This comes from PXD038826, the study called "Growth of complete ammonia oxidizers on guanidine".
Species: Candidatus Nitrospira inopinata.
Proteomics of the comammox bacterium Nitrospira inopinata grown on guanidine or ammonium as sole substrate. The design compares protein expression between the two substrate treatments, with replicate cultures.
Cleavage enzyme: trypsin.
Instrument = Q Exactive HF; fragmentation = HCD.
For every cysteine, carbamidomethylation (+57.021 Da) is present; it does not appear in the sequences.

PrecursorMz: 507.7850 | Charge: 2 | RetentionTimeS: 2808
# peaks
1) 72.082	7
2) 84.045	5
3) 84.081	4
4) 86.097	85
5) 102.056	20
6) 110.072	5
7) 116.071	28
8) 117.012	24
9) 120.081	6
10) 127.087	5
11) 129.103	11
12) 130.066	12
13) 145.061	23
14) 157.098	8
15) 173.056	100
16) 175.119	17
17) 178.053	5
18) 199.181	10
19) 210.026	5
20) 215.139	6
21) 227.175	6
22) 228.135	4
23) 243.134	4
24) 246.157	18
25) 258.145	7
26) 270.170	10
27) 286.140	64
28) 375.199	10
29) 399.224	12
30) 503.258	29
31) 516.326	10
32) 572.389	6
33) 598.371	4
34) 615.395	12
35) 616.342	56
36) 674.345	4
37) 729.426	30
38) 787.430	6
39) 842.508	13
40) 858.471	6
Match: [Carbamyl]-ELLLQEAR [probable]
Mods: carbamylation on the N-terminus
Monoisotopic mass: 1013.5506 Da
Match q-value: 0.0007
Protein: peptidylprolyl isomerase (NITINOP_1468, A0A0S4KVQ5)
Taxon: Candidatus Nitrospira
Neutral mass: 1013.555 Da
Peak labels: {"173.06": "b1", "86.10": "Imm-L/I", "286.14": "b2", "616.34": "y5", "729.43": "y6", "503.26": "y4", "145.06": "a1", "102.06": "Imm-E", "246.16": "y2", "175.12": "y1", "842.51": "y7", "399.22": "b3", "199.18": "LL-CO internal", "375.20": "y3", "258.15": "a2", "227.18": "LL internal", "84.05": "Imm-E-H2O"}